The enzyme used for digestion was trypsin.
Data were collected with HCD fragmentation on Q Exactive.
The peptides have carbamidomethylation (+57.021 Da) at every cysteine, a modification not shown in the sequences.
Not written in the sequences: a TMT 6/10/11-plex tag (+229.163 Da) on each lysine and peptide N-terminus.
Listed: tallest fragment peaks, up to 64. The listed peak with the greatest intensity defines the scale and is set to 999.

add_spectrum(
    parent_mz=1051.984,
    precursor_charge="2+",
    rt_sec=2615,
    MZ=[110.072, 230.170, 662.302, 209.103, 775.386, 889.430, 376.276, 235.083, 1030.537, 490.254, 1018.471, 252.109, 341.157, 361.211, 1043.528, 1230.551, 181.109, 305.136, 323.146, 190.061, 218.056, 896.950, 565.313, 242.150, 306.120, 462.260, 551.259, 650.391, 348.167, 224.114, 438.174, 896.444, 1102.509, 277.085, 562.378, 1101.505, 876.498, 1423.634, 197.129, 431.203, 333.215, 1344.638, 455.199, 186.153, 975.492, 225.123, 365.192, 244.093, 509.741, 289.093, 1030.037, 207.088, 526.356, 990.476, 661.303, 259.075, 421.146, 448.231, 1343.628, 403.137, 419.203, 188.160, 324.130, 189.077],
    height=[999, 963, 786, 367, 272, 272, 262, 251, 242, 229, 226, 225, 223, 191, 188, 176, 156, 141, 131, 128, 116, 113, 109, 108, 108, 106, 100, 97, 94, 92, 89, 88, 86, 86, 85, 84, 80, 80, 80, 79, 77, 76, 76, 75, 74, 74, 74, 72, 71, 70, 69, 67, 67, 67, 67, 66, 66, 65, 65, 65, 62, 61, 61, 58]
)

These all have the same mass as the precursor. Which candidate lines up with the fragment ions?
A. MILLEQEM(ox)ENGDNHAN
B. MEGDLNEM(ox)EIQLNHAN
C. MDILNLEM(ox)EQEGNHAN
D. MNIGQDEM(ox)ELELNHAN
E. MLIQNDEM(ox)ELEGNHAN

Choice B, MEGDLNEM(ox)EIQLNHAN.

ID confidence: near certain
Peak identities: 110.072 is imm. H; 230.170 is whole tag; 323.146 is y3-H2O; 324.130 is y3-NH3; 333.215 is a1; 341.157 is y3; 361.211 is b1; 365.192 is internal LNH; 438.174 is y4-NH3; 455.199 is y4; 462.260 is a2; 490.254 is b2; 551.259 is y5-NH3; 662.302 is b4; 775.386 is b5; 889.430 is b6; 990.476 is a7; 1018.471 is b7; 1101.505 is b8-CH4SO; 1102.509 is b8-CH4SO isotope; 1230.551 is b9-CH4SO; 1343.628 is b10-CH4SO; 1344.638 is b10-CH4SO isotope